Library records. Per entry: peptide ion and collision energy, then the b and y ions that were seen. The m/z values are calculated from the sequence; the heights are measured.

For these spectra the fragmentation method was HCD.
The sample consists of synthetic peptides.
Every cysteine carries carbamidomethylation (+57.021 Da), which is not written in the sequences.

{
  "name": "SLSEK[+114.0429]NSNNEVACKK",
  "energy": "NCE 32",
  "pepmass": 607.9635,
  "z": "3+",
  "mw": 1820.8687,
  "peak_list": [[147.113,0.040,"y(1)"],[201.123,0.330,"b(2)"],[275.208,0.070,"y(2)"],[288.155,0.050,"b(3)"],[303.176,0.020,"y(5) 2+"],[367.697,0.010,"y(6) 2+"],[424.718,0.030,"y(7) 2+"],[435.238,0.120,"y(3)"],[481.740,0.020,"y(8) 2+"],[506.276,0.290,"y(4)"],[525.256,0.040,"y(9) 2+"],[582.277,0.070,"y(10) 2+"],[605.344,0.230,"y(5)"],[659.336,0.020,"b(5)"],[703.346,0.280,"y(11) 2+"],[734.387,0.100,"y(6)"],[767.868,0.120,"y(12) 2+"],[773.379,0.030,"b(6)"],[774.341,0.050,"b(13) 2+"],[811.384,1.000,"y(13) 2+"],[848.429,0.100,"y(7)"],[860.411,0.010,"b(7)"],[867.926,0.010,"y(14) 2+"],[962.472,0.050,"y(8)"],[1049.504,0.090,"y(9)"],[1163.547,0.100,"y(10)"]]
}

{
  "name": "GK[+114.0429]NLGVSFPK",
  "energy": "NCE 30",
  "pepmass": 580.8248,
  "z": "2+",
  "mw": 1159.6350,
  "peak_list": [[147.113,0.080,"y(1)"],[244.166,0.690,"y(2)"],[300.167,0.260,"b(2)"],[391.234,0.120,"y(3)"],[414.210,0.110,"b(3)"],[478.266,0.260,"y(4)"],[527.294,0.120,"b(4)"],[552.314,0.240,"y(9) 2+"],[577.334,0.090,"y(5)"],[584.315,0.020,"b(5)"],[634.356,0.660,"y(6)"],[683.383,0.060,"b(6)"],[747.440,0.320,"y(7)"],[770.416,0.030,"b(7)"],[861.483,1.000,"y(8)"],[917.484,0.090,"b(8)"]]
}

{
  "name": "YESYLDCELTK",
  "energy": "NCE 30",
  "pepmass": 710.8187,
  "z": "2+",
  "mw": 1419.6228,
  "peak_list": [[147.113,0.040,"y(1)"],[248.160,0.080,"y(2)"],[293.113,0.540,"b(2)"],[361.245,0.070,"y(3)"],[380.145,0.180,"b(3)"],[439.718,0.020,"y(7) 2+"],[490.287,0.040,"y(4)"],[650.318,0.170,"y(5)"],[765.345,0.400,"y(6)"],[878.429,0.450,"y(7)"],[1041.492,0.240,"y(8)"],[1128.524,1.000,"y(9)"],[1257.567,0.110,"y(10)"]]
}

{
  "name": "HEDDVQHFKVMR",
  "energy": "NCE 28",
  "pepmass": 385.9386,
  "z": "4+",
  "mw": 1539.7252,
  "peak_list": [[175.119,0.110,"y(1)"],[203.118,0.040,"y(3) 2+"],[267.109,0.160,"b(2)"],[267.165,0.030,"y(4) 2+"],[273.155,0.030,"y(6) 3+"],[306.159,0.310,"y(2)"],[340.699,0.080,"y(5) 2+"],[348.864,0.080,"y(8) 3+"],[382.136,0.220,"b(3)"],[387.206,0.020,"y(9) 3+"],[405.228,0.290,"y(3)"],[409.229,0.460,"y(6) 2+"],[412.532,0.010,"b(10) 3+"],[431.178,0.070,"b(7) 2+"],[473.258,0.130,"y(7) 2+"],[497.163,1.000,"b(4)"],[504.712,0.030,"b(8) 2+"],[522.792,0.050,"y(8) 2+"],[533.323,0.190,"y(4)"],[568.760,0.040,"b(9) 2+"],[580.306,0.020,"y(9) 2+"],[596.231,0.140,"b(5)"],[680.391,0.270,"y(5)"],[724.290,0.060,"b(6)"],[817.450,0.020,"y(6)"]]
}

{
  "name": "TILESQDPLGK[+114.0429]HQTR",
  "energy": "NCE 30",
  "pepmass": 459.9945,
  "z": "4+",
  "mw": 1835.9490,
  "peak_list": [[175.119,0.040,"y(1)"],[215.139,0.410,"b(2)"],[271.146,0.030,"y(4) 2+"],[276.167,0.050,"y(2)"],[328.223,0.050,"b(3)"],[350.865,0.160,"y(8) 3+"],[392.215,0.020,"y(5) 2+"],[404.225,0.080,"y(3)"],[420.725,0.180,"y(6) 2+"],[457.266,0.070,"b(4)"],[477.267,0.160,"y(7) 2+"],[525.794,1.000,"y(8) 2+"],[541.284,0.160,"y(4)"],[544.298,0.020,"b(5)"],[583.307,0.240,"y(9) 2+"],[647.337,0.030,"y(10) 2+"],[690.853,0.340,"y(11) 2+"],[755.374,0.130,"y(12) 2+"],[783.422,0.040,"y(5)"],[787.383,0.030,"b(7)"],[840.443,0.240,"y(6)"],[953.528,0.050,"y(7)"],[1050.580,0.090,"y(8)"],[1165.607,0.030,"y(9)"]]
}

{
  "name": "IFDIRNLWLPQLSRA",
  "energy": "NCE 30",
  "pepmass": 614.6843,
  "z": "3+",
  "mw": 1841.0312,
  "peak_list": [[261.160,0.040,"b(2)"],[333.188,0.030,"y(3)"],[336.195,0.580,"y(6) 2+"],[376.187,0.020,"b(3)"],[392.737,0.040,"y(7) 2+"],[436.753,0.010,"b(7) 2+"],[446.272,0.110,"y(4)"],[529.793,0.070,"b(8) 2+"],[574.331,0.110,"y(5)"],[586.335,0.040,"b(9) 2+"],[671.383,1.000,"y(6)"],[677.391,0.010,"y(11) 2+"],[733.933,0.110,"y(12) 2+"],[759.415,0.050,"b(6)"],[784.468,0.100,"y(7)"],[791.447,0.210,"y(13) 2+"],[864.981,0.120,"y(14) 2+"],[872.499,0.150,"b(7)"],[970.547,0.020,"y(8)"],[1058.578,0.260,"b(8)"],[1171.662,0.140,"b(9)"]]
}

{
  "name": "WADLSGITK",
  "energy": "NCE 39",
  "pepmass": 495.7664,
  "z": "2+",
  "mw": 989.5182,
  "peak_list": [[147.113,0.330,"y(1)"],[248.160,1.000,"y(2)"],[258.124,0.070,"b(2)"],[361.245,0.160,"y(3)"],[418.266,0.330,"y(4)"],[505.298,0.470,"y(5)"],[618.382,0.320,"y(6)"],[733.409,0.410,"y(7)"],[804.446,0.510,"y(8)"]]
}